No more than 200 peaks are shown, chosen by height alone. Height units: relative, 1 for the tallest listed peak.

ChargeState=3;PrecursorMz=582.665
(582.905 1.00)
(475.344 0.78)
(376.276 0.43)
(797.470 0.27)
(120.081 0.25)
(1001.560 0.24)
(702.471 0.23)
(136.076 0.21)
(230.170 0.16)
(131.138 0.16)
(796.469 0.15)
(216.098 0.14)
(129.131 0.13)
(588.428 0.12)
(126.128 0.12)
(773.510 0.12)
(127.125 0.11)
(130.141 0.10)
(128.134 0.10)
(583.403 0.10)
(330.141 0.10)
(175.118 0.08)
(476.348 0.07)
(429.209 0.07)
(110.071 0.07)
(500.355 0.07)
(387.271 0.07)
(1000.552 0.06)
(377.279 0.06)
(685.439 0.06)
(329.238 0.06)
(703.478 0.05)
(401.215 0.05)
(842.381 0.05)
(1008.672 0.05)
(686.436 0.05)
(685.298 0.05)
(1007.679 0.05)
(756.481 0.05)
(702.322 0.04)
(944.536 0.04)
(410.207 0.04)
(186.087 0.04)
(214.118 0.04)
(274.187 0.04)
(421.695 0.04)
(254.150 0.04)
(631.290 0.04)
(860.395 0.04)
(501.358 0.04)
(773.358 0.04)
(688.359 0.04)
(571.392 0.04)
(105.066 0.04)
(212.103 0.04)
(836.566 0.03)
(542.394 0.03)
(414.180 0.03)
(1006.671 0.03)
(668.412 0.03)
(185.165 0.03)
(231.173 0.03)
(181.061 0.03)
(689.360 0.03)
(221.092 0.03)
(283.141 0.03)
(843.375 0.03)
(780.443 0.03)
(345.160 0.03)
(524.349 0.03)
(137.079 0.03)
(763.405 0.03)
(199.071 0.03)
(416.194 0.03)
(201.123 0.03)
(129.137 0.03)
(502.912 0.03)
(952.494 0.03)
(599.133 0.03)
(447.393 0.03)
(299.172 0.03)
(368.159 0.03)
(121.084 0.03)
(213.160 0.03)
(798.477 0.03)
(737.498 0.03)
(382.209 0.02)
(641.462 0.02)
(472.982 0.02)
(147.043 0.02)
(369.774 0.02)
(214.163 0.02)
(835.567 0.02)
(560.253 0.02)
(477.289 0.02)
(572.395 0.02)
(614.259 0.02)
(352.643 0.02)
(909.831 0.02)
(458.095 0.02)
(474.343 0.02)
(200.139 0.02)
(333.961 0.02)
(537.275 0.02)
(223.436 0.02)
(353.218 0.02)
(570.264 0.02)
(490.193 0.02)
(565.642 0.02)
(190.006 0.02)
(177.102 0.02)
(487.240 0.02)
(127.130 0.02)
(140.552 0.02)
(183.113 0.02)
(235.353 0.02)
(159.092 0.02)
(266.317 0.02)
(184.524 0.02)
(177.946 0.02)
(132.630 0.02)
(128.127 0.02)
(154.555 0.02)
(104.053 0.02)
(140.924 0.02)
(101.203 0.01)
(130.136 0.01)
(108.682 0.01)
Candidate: SQNVMAAASIANIVK(tmt) (0.99)
Modifications: a TMT 6/10/11-plex tag on K15
Molecular formula: C72[13C]4H133N20[15N]O23S
Share of listed intensity explained: 47%
Protein: T-complex protein 1 subunit alpha (TCP1, A0ABI7Z4U7)
Protein positions: 19-33
Organism: Felis catus
Measured neutral mass: 1744.973 Da
Fragment ions:
104.053  imm(M)
126.128  reporter ion
127.125  reporter ion
127.130  reporter ion
128.127  reporter ion
128.134  reporter ion
129.131  reporter ion
129.137  reporter ion
130.136  reporter ion
130.141  reporter ion
131.138  reporter ion
183.113  SI-H2O internal
185.165  IV-CO internal
186.087  AN internal
199.071  b2-NH3
201.123  SI internal
213.160  IV internal
214.118  NV internal
216.098  b2
230.170  whole tag
231.173  whole tag isotope
299.172  IAN internal
330.141  b3
345.160  NVM internal
376.276  y1
377.279  y1 isotope
401.215  a4
416.194  NVMA internal
429.209  b4
475.344  y2
476.348  y2 isotope
560.253  b5
588.428  y3
614.259  b6-NH3
631.290  b6
685.298  b7-NH3
685.439  y4-NH3
702.322  b7
702.471  y4
703.478  y4 isotope
756.481  y5-NH3
773.358  b8
773.510  y5
842.381  b9-H2O
860.395  b9

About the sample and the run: Source species: Felis catus. Conditions of this sample: material: kidney medulla. Protein cleavage by trypsin. Instrument: Orbitrap Fusion Lumos.